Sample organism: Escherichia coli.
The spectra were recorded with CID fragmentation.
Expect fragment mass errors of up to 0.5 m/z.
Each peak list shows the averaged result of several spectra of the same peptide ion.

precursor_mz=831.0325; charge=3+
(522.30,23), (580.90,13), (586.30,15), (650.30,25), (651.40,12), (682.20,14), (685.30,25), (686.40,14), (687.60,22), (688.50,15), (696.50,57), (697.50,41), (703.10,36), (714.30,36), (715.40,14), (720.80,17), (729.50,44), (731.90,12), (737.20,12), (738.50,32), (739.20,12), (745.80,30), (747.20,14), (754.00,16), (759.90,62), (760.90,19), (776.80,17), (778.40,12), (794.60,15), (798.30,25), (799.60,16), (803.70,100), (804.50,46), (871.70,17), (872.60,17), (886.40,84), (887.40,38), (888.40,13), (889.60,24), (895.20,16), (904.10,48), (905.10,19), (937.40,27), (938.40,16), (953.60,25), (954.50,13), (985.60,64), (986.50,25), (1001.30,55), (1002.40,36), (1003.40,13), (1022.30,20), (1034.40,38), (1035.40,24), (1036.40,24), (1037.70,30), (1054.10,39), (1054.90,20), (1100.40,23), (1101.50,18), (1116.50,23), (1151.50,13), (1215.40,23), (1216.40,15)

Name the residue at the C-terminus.
Arginine [R].

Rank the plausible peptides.
VDGLHYFSDNKDVDGDQTYM[Oxidation]R, probability 0.99

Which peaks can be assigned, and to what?
- 586.30: y(4)
- 714.30: y(5) +Q
- 886.40: y(7) +GD
- 1001.30: y(8) +D
- 1100.40: y(9) +V
- 1215.40: y(10) +D
- 729.50: y(12)++ +NK
- 904.10: y(15)++ +FSD
- 985.60: y(16)++ +Y
- 1054.10: y(17)++ +H
- 703.10: y(17)+++
- 759.90: y(19)+++ +GL
- 522.30: b(5)
- 685.30: b(6) +Y
- 1034.40: b(9) +FSD
- 696.50: b(12)++ +NKD
- 745.80: b(13)++ +V
- 803.70: b(14)++ +D
- 889.60: b(16)++ +GD
- 953.60: b(17)++ +Q
- 686.40: b(6) 13C
- 715.40: y(5) 13C
- 887.40: y(7) 13C
- 1002.40: y(8) 13C
- 1035.40: b(9) 13C
- 1101.50: y(9) 13C
- 1216.40: y(10) 13C